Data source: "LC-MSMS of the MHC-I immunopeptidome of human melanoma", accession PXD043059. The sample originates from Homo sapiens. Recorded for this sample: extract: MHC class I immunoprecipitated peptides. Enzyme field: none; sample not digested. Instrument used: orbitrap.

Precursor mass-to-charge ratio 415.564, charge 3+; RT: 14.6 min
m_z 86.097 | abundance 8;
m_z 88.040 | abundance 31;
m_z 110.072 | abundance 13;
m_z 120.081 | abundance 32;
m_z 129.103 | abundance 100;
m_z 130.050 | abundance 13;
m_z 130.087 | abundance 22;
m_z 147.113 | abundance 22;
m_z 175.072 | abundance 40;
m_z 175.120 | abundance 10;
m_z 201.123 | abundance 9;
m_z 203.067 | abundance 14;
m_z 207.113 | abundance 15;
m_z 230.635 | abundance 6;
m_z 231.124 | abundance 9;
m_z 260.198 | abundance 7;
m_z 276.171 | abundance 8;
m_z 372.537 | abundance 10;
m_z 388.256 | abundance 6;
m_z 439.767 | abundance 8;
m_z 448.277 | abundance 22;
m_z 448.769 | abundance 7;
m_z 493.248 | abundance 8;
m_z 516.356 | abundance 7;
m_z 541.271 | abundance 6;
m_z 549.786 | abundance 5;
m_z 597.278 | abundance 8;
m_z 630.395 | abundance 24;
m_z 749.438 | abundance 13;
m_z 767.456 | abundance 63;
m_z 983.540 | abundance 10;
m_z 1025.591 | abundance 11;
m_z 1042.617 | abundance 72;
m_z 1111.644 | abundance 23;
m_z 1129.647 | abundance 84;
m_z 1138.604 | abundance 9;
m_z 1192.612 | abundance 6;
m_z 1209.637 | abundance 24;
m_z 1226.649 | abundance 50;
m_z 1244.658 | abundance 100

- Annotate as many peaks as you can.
  86.097	imm L/I
88.040	a1
110.072	imm H
120.081	imm F
129.103	y1-H2O
130.087	y1-NH3
147.113	y1
175.072	a2
203.067	b2
260.198	y2
276.171	int(FK)
388.256	y3
439.767	y7-NH3 2+
448.277	y7 2+
493.248	b8 2+
516.356	y4
541.271	b9-NH3 2+
549.786	b9 2+
597.278	b5-H2O
630.395	y5
767.456	y6
1025.591	y8-NH3
1042.617	y8
1111.644	y9-H2O
1129.647	y9

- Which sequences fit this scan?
  1) DSFKHNKQLK [confident]

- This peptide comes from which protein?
  Arf-GAP with GTPase, ANK repeat and PH domain-containing protein 9 (AGAP9, Q5VTM2), residues 82 to 91; it is shared, with other genes numbering 1.

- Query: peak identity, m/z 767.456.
  The annotation at m/z 767.456 is y6, which stands for the last 6 residues (HNKQLK), charge 1+.

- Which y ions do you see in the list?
  y1, y2, y3, y4, y5, y6, y7, y8 and y9.

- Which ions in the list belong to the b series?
  b2, b8 and b9.